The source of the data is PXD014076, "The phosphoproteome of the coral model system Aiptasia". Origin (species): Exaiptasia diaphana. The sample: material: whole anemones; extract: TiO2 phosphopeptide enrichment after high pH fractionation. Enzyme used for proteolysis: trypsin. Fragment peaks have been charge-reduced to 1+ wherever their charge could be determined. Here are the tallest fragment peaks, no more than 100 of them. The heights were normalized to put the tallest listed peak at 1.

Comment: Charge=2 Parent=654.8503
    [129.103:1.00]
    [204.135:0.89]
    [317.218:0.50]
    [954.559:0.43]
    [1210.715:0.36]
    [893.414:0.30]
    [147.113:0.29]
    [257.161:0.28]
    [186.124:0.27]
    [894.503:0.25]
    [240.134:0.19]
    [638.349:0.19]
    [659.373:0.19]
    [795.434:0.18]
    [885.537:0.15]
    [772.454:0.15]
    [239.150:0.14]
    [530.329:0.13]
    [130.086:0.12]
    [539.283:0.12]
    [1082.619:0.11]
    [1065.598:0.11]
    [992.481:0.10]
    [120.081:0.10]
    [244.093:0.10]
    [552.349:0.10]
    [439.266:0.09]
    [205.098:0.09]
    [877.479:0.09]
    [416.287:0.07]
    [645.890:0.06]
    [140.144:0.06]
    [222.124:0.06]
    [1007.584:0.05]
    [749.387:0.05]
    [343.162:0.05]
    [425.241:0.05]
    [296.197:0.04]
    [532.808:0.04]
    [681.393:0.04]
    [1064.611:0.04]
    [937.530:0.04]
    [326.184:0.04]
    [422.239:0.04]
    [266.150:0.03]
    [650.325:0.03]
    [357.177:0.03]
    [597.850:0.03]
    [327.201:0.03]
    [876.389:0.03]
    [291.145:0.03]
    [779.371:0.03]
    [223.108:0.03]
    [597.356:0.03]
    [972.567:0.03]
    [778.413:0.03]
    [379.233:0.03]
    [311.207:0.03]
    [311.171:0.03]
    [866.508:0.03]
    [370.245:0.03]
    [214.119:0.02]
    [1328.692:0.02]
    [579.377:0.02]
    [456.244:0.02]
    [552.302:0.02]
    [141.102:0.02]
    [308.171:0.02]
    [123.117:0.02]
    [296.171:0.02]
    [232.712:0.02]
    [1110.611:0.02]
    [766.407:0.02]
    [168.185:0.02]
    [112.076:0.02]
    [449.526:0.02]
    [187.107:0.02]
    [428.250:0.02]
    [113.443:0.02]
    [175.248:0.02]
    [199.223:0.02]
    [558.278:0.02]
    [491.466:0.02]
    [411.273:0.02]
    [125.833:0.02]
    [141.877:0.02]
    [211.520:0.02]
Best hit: KQS[Phospho]LLENVLGK
ID confidence: 0.99
Modifications: phosphorylation on S3; Chemical formula: C54H98N15O20P; Intensity explained: 74%; Bonds covered: 9 of 10; Precursor neutral mass: 1307.686 Da; Stretches of unproven order: K1-Q2
Matched peaks: 129.10: y1-H2O, 130.09: y1-NH3, 147.11: y1, 186.12: y2-H2O, 187.11: y2-NH3, 204.14: y2, 214.12: internal NV, 239.15: b2-H2O, 240.13: b2-NH3, 244.09: internal EN, 257.16: b2, 317.22: y3, 326.18: b3-H3PO4, 327.20: internal NVL, 343.16: internal ENV, 357.18: internal LEN, 416.29: y4, 439.27: b4-H3PO4, 456.24: internal LENV, 530.33: y5, 532.81: b10-H3PO4++, 552.35: b5-H3PO4, 650.33: b5, 659.37: y6, 681.39: b6-H3PO4, 772.45: y7, 779.37: b6, 795.43: b7-H3PO4, 876.39: b7-NH3, 885.54: y8, 893.41: b7, 894.50: b8-H3PO4, 954.56: y9-H3PO4, 992.48: b8, 1007.58: b9-H3PO4, 1064.61: b10-H3PO4, 1082.62: y10-H3PO4